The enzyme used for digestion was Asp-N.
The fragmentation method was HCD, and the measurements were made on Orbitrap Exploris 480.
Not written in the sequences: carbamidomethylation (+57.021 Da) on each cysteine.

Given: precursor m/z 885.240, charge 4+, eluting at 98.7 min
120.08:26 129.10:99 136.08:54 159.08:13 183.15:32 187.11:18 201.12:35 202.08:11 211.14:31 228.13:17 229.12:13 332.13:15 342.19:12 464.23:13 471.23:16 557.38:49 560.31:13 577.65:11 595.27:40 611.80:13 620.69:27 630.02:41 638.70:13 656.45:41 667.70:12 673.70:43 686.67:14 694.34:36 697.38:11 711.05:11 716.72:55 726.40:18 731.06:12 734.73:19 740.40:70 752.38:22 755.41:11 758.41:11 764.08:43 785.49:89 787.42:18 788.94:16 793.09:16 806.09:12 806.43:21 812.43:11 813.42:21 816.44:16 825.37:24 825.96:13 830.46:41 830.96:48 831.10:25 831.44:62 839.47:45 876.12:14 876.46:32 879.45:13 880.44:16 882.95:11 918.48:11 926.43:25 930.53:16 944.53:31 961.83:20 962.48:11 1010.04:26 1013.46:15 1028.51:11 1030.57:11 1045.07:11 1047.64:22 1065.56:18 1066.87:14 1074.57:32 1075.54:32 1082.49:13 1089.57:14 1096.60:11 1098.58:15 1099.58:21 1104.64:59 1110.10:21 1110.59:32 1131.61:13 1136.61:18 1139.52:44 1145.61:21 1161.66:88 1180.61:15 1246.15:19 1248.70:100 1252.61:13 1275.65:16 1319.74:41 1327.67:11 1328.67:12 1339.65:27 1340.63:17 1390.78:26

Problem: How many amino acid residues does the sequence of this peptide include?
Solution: Residue count: 33.

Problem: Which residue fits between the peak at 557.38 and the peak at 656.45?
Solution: The observed gap, 99.07, agrees with the residue mass of valine (V), 99.07.

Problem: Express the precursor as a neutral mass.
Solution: First m/z − 1.00728, then × 4: 3536.931 Da.

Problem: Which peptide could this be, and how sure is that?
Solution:
- DRKANVEHRAKTGLTPLMEAASGGYVEVGRVLL - 90%

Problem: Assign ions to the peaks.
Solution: 1248.70 y12 | 785.49 y7 | 1161.66 y11 | 740.40 b20^3 | 831.44 b24^3+i | 1104.64 y10 | 716.72 b19^3 | 136.08 Y immonium | 557.38 y5 | 830.96 b15-H2O^2+i | 839.47 b15^2 | 764.08 b21^3 | 673.70 b18^3 | 630.02 b17^3 | 830.46 b15-H2O^2 | 1319.74 y13 | 656.45 y6 | 201.12 internal-VE-CO | 1074.57 b19^2 | 183.15 internal-PL-CO | 944.53 b17^2 | 211.14 internal-PL | 1010.04 b18^2 | 1390.78 y14 | 831.10 b24^3 | 1145.61 b21^2 | 813.42 b7 | 1110.10 b20^2 | 1246.15 b24^2 | 1136.61 b21-H2O^2 | 1065.56 b30^3 | 793.09 b22^3 | 788.94 b14^2 | 471.23 internal-PLME | 1098.58 b31^3 | 332.13 internal-MEA | 1180.61 b22-NH3^2 | 159.08 internal-TG | 229.12 internal-VE | 342.19 internal-PLM | 918.48 b26^3 | 1327.67 b25^2 | 202.08 internal-SGG

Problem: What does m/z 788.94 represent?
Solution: Assignment for m/z 788.94: b14^2, i.e. the first 14 residues (DRKANVEHRAKTGL), charge 2+.

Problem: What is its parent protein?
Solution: Ankyrin repeat domain-containing protein 17 isoform X1 (LOC113496677, A0A7E5VUF2), residues 1448 to 1480.